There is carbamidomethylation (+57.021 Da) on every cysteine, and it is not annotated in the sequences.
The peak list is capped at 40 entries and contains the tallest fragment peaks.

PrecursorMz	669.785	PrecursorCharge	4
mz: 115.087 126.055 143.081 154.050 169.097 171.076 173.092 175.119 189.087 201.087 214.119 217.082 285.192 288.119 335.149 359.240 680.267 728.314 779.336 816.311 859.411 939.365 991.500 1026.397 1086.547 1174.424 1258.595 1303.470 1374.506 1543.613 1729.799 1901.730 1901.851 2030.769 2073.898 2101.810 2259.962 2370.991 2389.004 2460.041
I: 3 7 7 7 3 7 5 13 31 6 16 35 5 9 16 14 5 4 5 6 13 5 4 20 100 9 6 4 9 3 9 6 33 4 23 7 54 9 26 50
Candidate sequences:
1) SEAEGEGDGDREGEGDARPCGADLAR | probable, 90%
PTMs: only the fixed ones | Elemental formula: C102H162N36O47S | Explained intensity: 73% | Bond coverage: 11 of 25 | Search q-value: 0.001 | Precursor neutral mass: 2675.111 Da | Residues the ladder does not order: S1-E2, G5-E6, G7-D8, G9-D10, R11-E14, G15-D16, A17-R18, P19-D23, L24-A25
Ion assignments: y1 at 175.119 | y3 at 359.240 | y8 at 859.411 | y10 at 1086.547 | y12 at 1258.595 | y16 at 1729.799 | y18 at 1901.851 | y20 at 2073.898 | y22 at 2259.962 | y23 at 2389.004 | y24 at 2460.041 | b2 at 217.082 | b3 at 288.119 | y23-H2O at 2370.991 | a2 at 189.087 | internal-EA-CO at 173.092 | internal-EA at 201.087

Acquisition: Organisms in this study: Spodoptera frugiperda and Trichoplusia ni. Conditions of this sample: strain: Sf21; material: cells; extract: tryptic peptides, high pH reversed-phase prefractionated; method: MaxQuant Andromeda peak list, HCD FTMS. Enzymatic digestion was performed using trypsin. Processing: isotope clusters collapsed and converted to charge 1; other peaks left as measured.